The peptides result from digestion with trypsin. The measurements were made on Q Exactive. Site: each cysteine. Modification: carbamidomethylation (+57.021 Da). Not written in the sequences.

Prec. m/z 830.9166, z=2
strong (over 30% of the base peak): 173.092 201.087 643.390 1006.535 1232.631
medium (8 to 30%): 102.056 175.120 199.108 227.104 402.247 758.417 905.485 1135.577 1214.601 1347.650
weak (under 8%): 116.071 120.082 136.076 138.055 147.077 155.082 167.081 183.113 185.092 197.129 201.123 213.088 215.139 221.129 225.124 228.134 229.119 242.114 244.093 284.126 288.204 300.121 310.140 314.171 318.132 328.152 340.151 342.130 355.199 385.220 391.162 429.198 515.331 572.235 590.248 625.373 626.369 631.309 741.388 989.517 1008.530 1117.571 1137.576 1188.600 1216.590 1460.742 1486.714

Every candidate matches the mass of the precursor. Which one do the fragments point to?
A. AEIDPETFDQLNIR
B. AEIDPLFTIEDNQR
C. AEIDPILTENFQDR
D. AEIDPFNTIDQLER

A
b and y ion matches: 16 for A, 9 for B, 9 for C and 9 for D.

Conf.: 99%
Annotated peaks: 175.12 [y1], 288.20 [y2], 402.25 [y3], 515.33 [y4], 643.39 [y5], 758.42 [y6], 905.49 [y7], 1006.54 [y8], 1135.58 [y9], 1232.63 [y10], 1347.65 [y11], 1460.74 [y12], 201.09 [b2], 314.17 [b3], 429.20 [b4], 1486.71 [b13], 385.22 [y3-17], 626.37 [y5-17], 741.39 [y6-17], 1117.57 [y9-18], 173.09 [a2], 185.09 [internal DP-28], 199.11 [internal PE-28], 201.12 [internal ID-28], 213.09 [internal DP], 227.10 [internal PE], 228.13 [internal LN], 229.12 [internal ID], 244.09 [internal DQ], 310.14 [internal PET-18], 328.15 [internal PET], 342.13 [internal DPE], 391.16 [internal FDQ], 590.25 [internal PETFD], 102.06 [imm E], 120.08 [imm F]